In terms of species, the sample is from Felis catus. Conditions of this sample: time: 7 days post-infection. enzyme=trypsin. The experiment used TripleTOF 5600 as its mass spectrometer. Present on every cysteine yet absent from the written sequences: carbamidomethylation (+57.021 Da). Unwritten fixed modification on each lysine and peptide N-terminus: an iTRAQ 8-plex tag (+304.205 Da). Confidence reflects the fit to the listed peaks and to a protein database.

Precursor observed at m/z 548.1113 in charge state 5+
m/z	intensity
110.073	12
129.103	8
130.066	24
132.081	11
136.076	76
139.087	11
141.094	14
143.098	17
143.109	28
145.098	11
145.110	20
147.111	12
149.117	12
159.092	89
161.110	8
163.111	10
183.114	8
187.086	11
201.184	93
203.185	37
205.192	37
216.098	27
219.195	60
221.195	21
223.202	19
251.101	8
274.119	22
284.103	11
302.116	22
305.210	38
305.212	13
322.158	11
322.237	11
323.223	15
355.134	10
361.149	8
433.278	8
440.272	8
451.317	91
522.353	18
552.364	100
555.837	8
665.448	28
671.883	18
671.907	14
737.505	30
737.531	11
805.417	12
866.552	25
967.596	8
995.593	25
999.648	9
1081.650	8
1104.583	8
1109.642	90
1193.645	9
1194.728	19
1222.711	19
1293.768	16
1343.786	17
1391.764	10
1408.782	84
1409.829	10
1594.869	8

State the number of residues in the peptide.
Number of residues: 15.

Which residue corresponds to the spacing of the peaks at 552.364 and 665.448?
The step is 113.084; leucine or isoleucine (L/I) has residue mass 113.084 and matches it.

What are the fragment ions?
451.317 y1 | 552.364 y2 | 665.448 y3 | 737.505 b1 | 866.552 b2 | 995.593 b3 | 1109.642 b4 | 1222.711 b5 | 1293.768 b6 | 1408.782 b7 | 1594.869 b8 | 1391.764 b7-NH3 | 967.596 a3 | 1194.728 a5 | 216.098 internal SQ | 251.101 internal YS | 136.076 Imm-Y | 159.092 Imm-W | 305.212 cleaved tag

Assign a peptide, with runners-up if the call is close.
KEENLADWYSQVITK
ID confidence: 99%
Close rivals: -

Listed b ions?
b1, b2, b3, b4, b5, b6, b7 and b8.

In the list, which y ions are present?
y1, y2 and y3.